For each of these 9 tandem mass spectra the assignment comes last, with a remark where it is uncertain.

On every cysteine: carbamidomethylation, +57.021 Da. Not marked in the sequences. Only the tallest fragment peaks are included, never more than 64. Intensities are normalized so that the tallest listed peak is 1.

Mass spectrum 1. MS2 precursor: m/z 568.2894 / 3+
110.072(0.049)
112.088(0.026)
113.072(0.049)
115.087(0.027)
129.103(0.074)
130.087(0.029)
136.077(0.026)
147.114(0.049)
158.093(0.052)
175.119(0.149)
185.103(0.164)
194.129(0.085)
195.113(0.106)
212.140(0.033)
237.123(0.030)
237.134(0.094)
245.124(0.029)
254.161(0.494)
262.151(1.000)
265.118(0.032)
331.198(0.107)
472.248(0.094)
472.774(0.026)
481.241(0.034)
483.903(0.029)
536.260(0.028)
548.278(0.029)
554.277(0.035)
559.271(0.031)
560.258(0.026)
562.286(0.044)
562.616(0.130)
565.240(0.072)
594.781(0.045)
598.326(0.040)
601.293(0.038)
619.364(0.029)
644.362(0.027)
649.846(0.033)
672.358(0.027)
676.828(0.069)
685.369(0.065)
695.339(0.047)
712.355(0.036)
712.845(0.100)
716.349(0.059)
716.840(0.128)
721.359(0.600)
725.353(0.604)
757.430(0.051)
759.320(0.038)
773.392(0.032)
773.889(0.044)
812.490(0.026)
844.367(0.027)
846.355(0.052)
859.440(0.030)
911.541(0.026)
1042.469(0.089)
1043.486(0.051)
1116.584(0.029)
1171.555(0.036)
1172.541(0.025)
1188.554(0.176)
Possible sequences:
1) PRPPGRPVSGHGMDSR (near certain)
Peak identities:
y2 262.15
y14 2+ 725.35
b14 2+ 721.36
b2 254.16
y1 175.12
precursor-NH3 3+ 562.62
y14-NH3 2+ 716.84
b6 2+ 331.20
PP internal 195.11
b14-NH3 2+ 712.85
b2-NH3 237.13
y10 1042.47
y5 565.24
y13 2+ 676.83
y14-H2O 2+ 716.35
y8 846.36
y1-NH3 158.09
immonium H 110.07
precursor-H2O 3+ 562.29
b12 2+ 598.33
y7 759.32
b14-H2O 2+ 712.36
y2-NH3 245.12
y14 3+ 483.90
b6-NH3 644.36
immonium R-NH3 112.09
b9 2+ 472.77

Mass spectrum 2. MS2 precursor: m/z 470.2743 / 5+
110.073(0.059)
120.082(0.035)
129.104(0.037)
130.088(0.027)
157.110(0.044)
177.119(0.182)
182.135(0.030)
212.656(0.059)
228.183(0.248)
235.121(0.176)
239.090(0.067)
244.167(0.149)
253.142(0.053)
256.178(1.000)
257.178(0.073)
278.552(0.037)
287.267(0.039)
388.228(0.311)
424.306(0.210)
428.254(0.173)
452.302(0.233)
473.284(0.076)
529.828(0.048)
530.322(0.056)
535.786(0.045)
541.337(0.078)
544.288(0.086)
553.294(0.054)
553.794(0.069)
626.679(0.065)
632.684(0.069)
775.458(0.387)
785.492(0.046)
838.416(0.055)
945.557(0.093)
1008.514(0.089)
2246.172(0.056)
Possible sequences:
1) RVPVPTSHSGSLALGLPHLPSPK (very likely)
Peak identities:
b2 256.18
y7 775.46
y7 2+ 388.23
a2 228.18
b4 452.30
a4 424.31
b3 2+ 177.12
PH internal 235.12
y4 428.25
y2 244.17
y9 945.56
b11-H2O 2+ 544.29
y5 541.34
y9 2+ 473.28
b11 2+ M+1 553.79
y19 3+ 632.68
immonium H 110.07
b11 2+ 553.29
y10 2+ 529.83
y1-H2O 129.10
y1-NH3 130.09

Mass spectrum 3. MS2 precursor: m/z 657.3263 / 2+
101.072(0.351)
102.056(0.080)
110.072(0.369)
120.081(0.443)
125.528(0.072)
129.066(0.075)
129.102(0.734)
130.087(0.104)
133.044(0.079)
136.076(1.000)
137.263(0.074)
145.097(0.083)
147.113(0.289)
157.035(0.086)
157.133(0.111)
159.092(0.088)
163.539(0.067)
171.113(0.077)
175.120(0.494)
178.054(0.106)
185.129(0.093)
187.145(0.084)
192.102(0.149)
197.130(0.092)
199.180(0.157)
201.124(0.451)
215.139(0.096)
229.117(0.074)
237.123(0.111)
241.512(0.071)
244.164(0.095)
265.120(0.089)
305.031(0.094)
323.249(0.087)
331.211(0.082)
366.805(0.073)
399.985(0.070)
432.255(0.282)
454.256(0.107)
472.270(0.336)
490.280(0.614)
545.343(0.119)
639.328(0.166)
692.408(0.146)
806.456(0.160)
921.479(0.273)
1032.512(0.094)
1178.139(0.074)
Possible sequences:
1) YTQN[+0.9840]NFITGVR (near certain)
Peak identities:
immonium Y 136.08
y1 175.12
immonium F 120.08
immonium Q 101.07
y4 432.26
y8 921.48
y7 806.46
y6 692.41
y5 545.34
a2 237.12
y9-NH3 1032.51
b2 265.12
y3 331.21

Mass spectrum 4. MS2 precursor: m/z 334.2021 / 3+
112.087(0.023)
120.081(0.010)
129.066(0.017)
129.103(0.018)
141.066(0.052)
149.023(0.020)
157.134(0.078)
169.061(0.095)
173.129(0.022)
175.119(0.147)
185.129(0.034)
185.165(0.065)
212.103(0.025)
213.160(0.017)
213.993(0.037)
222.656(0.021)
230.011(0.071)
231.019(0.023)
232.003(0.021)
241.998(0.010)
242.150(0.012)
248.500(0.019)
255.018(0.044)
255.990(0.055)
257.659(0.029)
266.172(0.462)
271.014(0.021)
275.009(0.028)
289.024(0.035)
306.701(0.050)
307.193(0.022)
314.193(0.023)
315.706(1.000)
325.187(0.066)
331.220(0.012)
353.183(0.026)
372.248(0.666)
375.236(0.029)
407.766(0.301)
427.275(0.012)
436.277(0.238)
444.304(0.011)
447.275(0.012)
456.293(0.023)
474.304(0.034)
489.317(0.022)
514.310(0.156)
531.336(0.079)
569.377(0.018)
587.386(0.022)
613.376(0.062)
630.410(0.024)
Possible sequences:
1) EGALVSLRR (near certain)
Peak identities:
y5 2+ 315.71
y6 2+ 372.25
y4 2+ 266.17
y7 2+ 407.77
y8 2+ 436.28
y4-NH3 514.31
y1 175.12
b2-H2O 169.06
y4 531.34
AL-CO internal 157.13
LV-CO internal 185.17
y5-NH3 613.38
y5-H2O 2+ 306.70
AL internal 185.13
y4-NH3 2+ 257.66
b4-H2O 353.18
y5 630.41
y2-NH3 314.19
VSLR internal 456.29
immonium R-NH3 112.09
y5-NH3 2+ 307.19
y3 2+ 222.66
y6 3+ 248.50
GA internal 129.07
LV internal 213.16
y3-NH3 427.28
y2 331.22
GAL internal 242.15
y3 444.30

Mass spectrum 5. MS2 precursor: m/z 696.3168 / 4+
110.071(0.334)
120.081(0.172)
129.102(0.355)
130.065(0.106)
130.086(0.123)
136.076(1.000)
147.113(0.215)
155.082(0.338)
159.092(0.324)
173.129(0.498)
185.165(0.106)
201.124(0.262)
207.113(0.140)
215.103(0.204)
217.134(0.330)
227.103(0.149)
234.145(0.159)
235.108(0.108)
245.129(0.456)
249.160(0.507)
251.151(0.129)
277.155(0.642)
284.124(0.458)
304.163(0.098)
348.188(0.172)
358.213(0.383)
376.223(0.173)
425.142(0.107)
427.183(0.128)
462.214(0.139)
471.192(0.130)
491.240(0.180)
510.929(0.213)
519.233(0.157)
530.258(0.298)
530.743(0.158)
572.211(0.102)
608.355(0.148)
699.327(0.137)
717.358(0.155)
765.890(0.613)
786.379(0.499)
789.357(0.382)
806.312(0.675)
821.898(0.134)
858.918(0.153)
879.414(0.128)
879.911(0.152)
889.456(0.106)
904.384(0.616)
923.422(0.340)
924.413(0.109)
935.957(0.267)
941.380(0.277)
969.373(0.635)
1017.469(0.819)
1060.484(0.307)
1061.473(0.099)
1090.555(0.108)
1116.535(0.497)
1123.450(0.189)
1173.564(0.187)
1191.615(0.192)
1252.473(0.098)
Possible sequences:
1) AYFHN[+0.9840]GDYPGEPFILHHSTSYNSK (near certain)
Peak identities:
immonium Y 136.08
b7 806.31
b8 969.37
y13 2+ 765.89
PGE internal 284.12
PFI internal 358.21
y1-H2O 129.10
y8 923.42
immonium H 110.07
y9 1060.48
a8 941.38
y1 147.11
y13 3+ 510.93
b10 1123.45
y10 1173.56
a4 491.24
y3 348.19
immonium F 120.08
y2 234.15
y9 2+ 530.74
b4 519.23
y12 2+ 717.36
y15 2+ 858.92
PFILH internal 608.36
a2 207.11
y8 2+ 462.21
y6 699.33
y14-NH3 2+ 821.90
y1-NH3 130.09
b2 235.11
HN[+0.9840]GD internal 425.14

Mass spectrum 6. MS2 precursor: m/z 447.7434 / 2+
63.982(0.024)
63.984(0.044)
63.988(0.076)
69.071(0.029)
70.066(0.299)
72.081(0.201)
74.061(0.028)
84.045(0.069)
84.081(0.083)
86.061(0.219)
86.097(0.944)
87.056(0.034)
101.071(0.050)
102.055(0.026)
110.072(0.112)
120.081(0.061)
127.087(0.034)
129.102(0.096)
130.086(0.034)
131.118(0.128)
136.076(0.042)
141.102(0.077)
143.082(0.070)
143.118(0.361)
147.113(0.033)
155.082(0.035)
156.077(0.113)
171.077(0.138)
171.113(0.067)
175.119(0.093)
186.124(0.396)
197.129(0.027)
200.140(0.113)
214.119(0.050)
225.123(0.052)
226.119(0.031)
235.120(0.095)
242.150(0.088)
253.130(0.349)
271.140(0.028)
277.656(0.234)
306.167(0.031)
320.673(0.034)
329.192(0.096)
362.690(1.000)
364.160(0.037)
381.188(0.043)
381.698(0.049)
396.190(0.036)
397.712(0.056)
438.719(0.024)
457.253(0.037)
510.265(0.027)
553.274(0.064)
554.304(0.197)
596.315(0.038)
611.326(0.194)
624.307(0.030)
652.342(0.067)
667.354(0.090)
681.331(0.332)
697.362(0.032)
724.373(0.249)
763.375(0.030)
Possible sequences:
1) [+42.0106]-AGLGPQGPR (near certain)
Peak identities:
immonium L/I 86.10
immonium P 70.07
y5 2+ 277.66
a1 86.06
y5 554.30
y6 611.33
b2 171.08
y3 329.19
y1 175.12
a2 143.08
immonium Q-NH3 84.05
immonium Q 101.07
y4 457.25
y6 2+ 306.17

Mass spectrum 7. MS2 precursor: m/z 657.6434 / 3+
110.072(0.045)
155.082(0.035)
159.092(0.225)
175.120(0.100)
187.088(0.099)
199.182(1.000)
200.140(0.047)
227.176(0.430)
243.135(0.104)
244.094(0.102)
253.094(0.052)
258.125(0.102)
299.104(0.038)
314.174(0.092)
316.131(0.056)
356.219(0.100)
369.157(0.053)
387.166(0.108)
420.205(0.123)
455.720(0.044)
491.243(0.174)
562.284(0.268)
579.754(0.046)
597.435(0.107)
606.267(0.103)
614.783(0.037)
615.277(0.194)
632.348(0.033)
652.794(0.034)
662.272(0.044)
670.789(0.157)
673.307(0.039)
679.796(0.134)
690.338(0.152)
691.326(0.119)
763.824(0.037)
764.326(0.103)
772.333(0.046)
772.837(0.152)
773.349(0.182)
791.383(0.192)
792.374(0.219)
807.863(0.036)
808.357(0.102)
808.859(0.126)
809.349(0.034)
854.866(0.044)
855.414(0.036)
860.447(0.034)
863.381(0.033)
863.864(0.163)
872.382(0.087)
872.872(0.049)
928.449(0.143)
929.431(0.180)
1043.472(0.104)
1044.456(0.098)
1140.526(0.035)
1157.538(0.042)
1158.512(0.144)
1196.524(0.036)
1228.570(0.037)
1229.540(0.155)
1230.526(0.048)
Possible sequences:
1) ILEAWEAN[+0.9840]DHTQAAGGMR (likely)
2) ILEAWEANDHTQ[+0.9840]AAGGMR (long shot)
Peak identities under the best match:
a2 199.18
b2 227.18
y6 562.28
immonium W 159.09
y12 2+ 615.28
y8 791.38
y17 2+ 929.43
y5 491.24
y16-H2O 2+ 863.86
y13-H2O 2+ 670.79
y12 1229.54
y7 690.34
y14 2+ 772.84
y11 1158.51
b8 928.45
y13 2+ 679.80
y15 2+ M+1 808.86
y4 420.21
EAW internal 387.17
LE internal 243.14
b9 1043.47
y14-NH3 2+ 764.33
y12-H2O 2+ 606.27
AW internal 258.13
y15 2+ 808.36
y1 175.12
b3 356.22
LEA internal 314.17
WE internal 316.13
EAW-H2O internal 369.16
DH internal 253.09
y16 2+ 872.87
y11 2+ 579.75
immonium H 110.07
y9-H2O 2+ 455.72
y7-NH3 673.31
y14-H2O 2+ 763.82

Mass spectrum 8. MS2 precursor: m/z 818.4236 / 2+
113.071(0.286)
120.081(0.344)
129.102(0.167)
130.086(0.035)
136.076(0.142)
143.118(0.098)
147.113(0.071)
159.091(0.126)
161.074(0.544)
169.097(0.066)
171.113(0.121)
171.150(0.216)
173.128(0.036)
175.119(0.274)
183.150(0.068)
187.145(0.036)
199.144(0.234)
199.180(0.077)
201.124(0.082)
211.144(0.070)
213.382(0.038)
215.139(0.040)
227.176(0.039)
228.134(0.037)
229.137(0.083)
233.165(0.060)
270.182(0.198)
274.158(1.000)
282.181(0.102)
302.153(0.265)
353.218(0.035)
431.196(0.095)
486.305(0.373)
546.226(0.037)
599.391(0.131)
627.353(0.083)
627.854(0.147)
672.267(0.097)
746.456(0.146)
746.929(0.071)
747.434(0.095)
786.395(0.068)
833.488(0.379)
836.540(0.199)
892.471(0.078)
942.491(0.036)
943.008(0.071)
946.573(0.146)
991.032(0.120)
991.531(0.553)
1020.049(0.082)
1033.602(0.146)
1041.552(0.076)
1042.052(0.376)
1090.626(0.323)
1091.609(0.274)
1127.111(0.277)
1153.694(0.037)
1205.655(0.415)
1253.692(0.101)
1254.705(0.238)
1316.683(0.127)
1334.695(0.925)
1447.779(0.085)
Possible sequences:
1) [+42.0106]-M[+15.9949]IENGSLSFLPTLR (near certain)
Peak identities:
y7 833.49
y4 486.31
immonium F 120.08
y10 1090.63
y1 175.12
y6 746.46
y8 946.57
y9 1033.60
y5 599.39
y12-NH3 1316.68
b6-H2O 672.27
b4 546.23

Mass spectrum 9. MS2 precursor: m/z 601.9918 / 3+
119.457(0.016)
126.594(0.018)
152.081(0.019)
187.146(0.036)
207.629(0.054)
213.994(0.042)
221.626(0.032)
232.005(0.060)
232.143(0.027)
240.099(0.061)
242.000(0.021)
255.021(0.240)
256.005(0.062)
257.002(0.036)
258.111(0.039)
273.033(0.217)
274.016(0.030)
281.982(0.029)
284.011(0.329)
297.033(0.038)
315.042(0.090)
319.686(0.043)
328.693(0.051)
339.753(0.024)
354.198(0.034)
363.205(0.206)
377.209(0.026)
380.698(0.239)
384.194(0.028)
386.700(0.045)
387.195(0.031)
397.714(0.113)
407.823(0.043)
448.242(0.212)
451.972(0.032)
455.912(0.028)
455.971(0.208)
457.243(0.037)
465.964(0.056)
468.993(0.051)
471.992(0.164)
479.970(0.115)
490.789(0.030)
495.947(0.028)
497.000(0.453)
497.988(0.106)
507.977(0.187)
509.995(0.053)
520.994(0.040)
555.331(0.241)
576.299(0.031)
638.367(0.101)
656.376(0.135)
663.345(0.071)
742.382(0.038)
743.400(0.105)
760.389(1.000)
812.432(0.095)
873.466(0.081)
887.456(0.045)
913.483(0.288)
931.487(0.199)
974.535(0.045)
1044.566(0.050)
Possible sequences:
1) RSTPLTSSTLPSQATEK (near certain)
Peak identities:
y7 760.39
b9-H2O 913.48
b5 555.33
y7 2+ 380.70
y4 448.24
b7-H2O 2+ 363.21
b9 931.49
b6 656.38
b7 743.40
b6-H2O 638.37
b8-H2O 812.43
y8 873.47
y6 663.35
b6 2+ 328.69
b10 1044.57
y9 974.54
b6-H2O 2+ 319.69
y7-H2O 742.38
b9-H2O 2+ 457.24
b4 2+ 221.63
y5 576.30
y3 377.21

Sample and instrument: The analysed material came from Homo sapiens. Protein cleavage by trypsin. The fragmentation method was HCD.